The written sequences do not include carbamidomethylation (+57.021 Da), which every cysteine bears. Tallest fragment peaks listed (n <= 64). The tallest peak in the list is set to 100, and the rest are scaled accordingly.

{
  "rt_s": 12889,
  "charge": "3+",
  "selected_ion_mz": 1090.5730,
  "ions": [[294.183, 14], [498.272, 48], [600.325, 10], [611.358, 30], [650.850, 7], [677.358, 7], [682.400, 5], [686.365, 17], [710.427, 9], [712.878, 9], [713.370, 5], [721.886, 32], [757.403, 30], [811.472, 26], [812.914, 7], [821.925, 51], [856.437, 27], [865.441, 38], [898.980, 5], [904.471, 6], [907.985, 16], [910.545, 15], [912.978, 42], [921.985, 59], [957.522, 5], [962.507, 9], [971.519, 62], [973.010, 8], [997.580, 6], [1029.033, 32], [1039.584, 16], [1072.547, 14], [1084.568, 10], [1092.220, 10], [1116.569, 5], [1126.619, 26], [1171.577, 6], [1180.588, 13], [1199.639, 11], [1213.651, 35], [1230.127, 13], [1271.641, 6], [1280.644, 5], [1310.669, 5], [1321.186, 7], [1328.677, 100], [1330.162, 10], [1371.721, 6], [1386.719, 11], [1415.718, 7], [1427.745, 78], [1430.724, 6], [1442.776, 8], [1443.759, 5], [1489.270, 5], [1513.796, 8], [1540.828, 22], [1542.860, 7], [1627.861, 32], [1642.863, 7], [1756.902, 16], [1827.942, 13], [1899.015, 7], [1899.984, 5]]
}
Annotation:
- 294.183: y2
- 498.272: y4
- 600.325: b12++
- 611.358: b6
- 650.850: b13++
- 677.358: b14-H2O++
- 682.400: b7
- 686.365: b14++
- 710.427: y6
- 712.878: b15-H2O++
- 713.370: b15-NH3++
- 721.886: b15++
- 757.403: b16++
- 811.472: y7
- 812.914: b17-H2O++
- 821.925: b17++
- 856.437: b18-H2O++
- 865.441: b18++
- 910.545: y8
- 912.978: b19-H2O++
- 921.985: b19++
- 962.507: b20-H2O++
- 971.519: b20++
- 997.580: b10
- 1029.033: b21++
- 1039.584: y9
- 1072.547: b22++
- 1084.568: precursor-H2O+++
- 1126.619: y10
- 1171.577: b24-H2O++
- 1180.588: b24++
- 1199.639: b12
- 1213.651: y11
- 1230.127: b25++
- 1271.641: b26-H2O++
- 1280.644: b26++
- 1310.669: y12-H2O
- 1328.677: y12
- 1371.721: b14
- 1386.719: b28++
- 1427.745: y13
- 1442.776: b15
- 1513.796: b16
- 1540.828: y14
- 1627.861: y15
- 1756.902: y16
- 1827.942: y17
Leading candidate: KRTGPAATTLSDTAAAESLVDSSEVTVIGFFK
How sure: high, 99%
Close rivals: nothing close
Modified residues: none | Chemical formula: C143H233N37O50 | Calculated monoisotopic mass: 3268.6827 Da | Precursor mass error: +4.4 ppm | Share of listed intensity explained: 90% | Bonds covered: 20 of 31 | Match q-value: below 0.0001 | Protein: Protein disulfide-isomerase (P4hb, P09103) | Position in protein: 133-164 | Order not fixed by the main ion series: K1-A6, T8-L10, S11-D12, V27-I28, G29-F30, F31-K32

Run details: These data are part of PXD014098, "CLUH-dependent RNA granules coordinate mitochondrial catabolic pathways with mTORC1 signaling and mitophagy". Sample origin: Mus musculus. The sample: material: primary hepatocytes; genotype: liver-specific Cluh knockout. The digestion used trypsin. Fragmentation was carried out by HCD, with Q Exactive as the instrument.